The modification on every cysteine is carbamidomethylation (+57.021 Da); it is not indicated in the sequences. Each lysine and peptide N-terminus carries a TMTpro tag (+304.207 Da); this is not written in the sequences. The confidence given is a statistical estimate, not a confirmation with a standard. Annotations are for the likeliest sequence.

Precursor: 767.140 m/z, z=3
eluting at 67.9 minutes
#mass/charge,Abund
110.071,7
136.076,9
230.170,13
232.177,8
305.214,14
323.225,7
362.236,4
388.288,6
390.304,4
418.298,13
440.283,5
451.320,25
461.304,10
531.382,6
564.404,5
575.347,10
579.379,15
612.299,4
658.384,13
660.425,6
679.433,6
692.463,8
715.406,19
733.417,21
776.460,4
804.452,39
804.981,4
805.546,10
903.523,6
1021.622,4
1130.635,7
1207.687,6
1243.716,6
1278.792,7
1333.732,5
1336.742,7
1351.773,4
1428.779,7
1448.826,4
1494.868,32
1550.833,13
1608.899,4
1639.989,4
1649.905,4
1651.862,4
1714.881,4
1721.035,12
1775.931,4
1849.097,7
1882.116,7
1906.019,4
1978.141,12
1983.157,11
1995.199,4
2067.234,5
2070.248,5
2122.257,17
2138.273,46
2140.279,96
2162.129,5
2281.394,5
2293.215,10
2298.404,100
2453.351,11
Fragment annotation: 451.320 -> y1+, 579.379 -> y2+, 692.463 -> y3+, 805.546 -> y4+, 1021.622 -> y6+, 1207.687 -> y8+, 1639.989 -> y9+, 1882.116 -> y11+, 418.298 -> b1+, 531.382 -> b2+, 660.425 -> b3+, 1278.792 -> b6+, 1494.868 -> b8+, 1721.035 -> b10+, 1849.097 -> b11+, 390.304 -> a1+, 305.214 -> whole tag
Call: LIEKGETDLIQK (99%)
Chemical formula: C85[13C]21H182N18[15N]6O30
Matched intensity: 23%
Cleavages seen: 9 of 11
Precursor neutral mass: 2298.398 Da
Order taken from the database: G5-E6, T7-D8

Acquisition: The sample was sourced from Rattus norvegicus. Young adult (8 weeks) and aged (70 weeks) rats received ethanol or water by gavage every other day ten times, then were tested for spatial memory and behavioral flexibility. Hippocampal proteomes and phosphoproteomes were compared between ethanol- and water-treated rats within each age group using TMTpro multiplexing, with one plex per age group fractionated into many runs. Sample conditions: material: hippocampus; time: aged (70 weeks old at start); tmt mix: ethanol gavage and water gavage rats; fraction: 8. The digestion used trypsin. These spectra were measured on Q Exactive HF.